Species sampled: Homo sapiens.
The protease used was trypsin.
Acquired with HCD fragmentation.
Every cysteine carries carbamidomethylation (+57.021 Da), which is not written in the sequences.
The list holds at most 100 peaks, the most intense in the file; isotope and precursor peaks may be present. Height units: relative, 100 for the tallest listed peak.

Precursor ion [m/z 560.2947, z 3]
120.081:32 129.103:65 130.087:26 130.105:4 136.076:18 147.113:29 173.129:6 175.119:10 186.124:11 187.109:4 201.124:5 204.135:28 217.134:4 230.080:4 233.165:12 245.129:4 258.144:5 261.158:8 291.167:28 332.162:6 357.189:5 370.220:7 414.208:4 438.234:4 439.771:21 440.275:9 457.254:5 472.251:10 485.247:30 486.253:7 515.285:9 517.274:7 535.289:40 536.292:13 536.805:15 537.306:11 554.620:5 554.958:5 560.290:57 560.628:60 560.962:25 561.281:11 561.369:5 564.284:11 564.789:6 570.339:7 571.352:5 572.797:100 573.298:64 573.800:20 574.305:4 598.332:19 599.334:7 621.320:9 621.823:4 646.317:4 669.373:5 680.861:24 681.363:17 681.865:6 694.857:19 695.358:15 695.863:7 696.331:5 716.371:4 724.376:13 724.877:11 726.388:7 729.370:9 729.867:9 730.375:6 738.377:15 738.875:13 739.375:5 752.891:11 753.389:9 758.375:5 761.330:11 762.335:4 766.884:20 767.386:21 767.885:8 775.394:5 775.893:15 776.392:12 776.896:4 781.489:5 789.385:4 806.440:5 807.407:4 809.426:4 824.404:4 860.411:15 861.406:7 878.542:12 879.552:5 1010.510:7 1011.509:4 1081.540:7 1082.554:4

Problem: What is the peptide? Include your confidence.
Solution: RAEGAIAGFRDPFSGK
Estimated confidence: 99%
Competing matches: none in contention

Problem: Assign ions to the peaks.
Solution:
120.081 imm F
129.103 y1-H2O
130.087 y1-NH3
130.105 y1-H2O M+1
147.113 y1
186.124 y2-H2O
187.109 y2-NH3
204.135 y2
217.134 int(PF-CO)
245.129 int(PF)
291.167 y3
332.162 int(PFS)
357.189 b3
414.208 b4
438.234 y4
457.254 a5
485.247 b5
486.253 b5 M+1
515.285 b10^2
517.274 y5-H2O
535.289 y5
536.292 y5 M+1
554.620 precursor-NH3^3
554.958 precursor-NH3^3 M+1
560.290 precursor^3
560.628 precursor^3 M+1
560.962 precursor^3 M+2
564.284 b11-NH3^2
564.789 b11-NH3^2 M+1
570.339 a6
572.797 b11^2
573.298 b11^2 M+1
573.800 b11^2 M+2
574.305 b11^2 M+3
598.332 b6
599.334 b6 M+1
621.320 b12^2
621.823 b12^2 M+1
669.373 b7
694.857 b13^2
695.358 b13^2 M+1
695.863 b13^2 M+2
726.388 b8
729.370 b14-H2O^2
729.867 b14-H2O^2 M+1
730.375 b14-H2O^2 M+2
738.377 b14^2
738.875 b14^2 M+1
739.375 b14^2 M+2
752.891 y15-H2O^2
753.389 y15-H2O^2 M+1
758.375 b15-NH3^2
766.884 b15^2
767.386 b15^2 M+1
767.885 b15^2 M+2
789.385 y7-NH3
1010.510 y9
1011.509 y9 M+1
1081.540 y10

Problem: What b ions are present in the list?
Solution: b3, b4, b5, b6, b7, b8, b10, b11, b12, b13, b14 and b15.

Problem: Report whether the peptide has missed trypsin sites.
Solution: The sequence shows 2: after R1 and R10.

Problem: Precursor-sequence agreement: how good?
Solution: Taking 560.2935 as the calculated m/z, the error equals +2.1 ppm.